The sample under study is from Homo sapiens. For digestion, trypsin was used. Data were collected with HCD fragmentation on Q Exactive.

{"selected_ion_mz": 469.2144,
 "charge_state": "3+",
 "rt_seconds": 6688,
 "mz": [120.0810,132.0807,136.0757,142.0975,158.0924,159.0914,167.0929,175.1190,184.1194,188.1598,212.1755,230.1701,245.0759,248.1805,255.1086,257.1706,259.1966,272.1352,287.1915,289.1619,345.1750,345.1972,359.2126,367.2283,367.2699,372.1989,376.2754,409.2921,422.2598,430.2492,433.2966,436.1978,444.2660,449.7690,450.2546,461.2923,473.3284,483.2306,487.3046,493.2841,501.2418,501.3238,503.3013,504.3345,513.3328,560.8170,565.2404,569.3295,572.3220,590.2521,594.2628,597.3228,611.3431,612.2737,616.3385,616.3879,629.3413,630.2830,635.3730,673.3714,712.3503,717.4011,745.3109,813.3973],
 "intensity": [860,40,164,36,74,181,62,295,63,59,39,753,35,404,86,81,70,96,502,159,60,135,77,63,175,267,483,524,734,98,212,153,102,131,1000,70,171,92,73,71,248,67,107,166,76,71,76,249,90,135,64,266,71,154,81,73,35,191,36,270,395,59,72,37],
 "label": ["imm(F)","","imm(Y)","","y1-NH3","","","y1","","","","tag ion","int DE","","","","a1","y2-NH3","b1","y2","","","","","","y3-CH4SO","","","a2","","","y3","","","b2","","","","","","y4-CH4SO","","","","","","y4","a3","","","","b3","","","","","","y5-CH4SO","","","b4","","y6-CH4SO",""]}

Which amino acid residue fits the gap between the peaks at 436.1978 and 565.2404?
The observed gap, 129.0426, agrees with the residue mass of glutamate (E), 129.0426.

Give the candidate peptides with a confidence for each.
1. (tmt)-GYFDEEM(ox)NR, 99%

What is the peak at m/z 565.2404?
The ion observed at m/z 565.2404 is y4. It represents the last 4 residues (EMNR), charge 1+.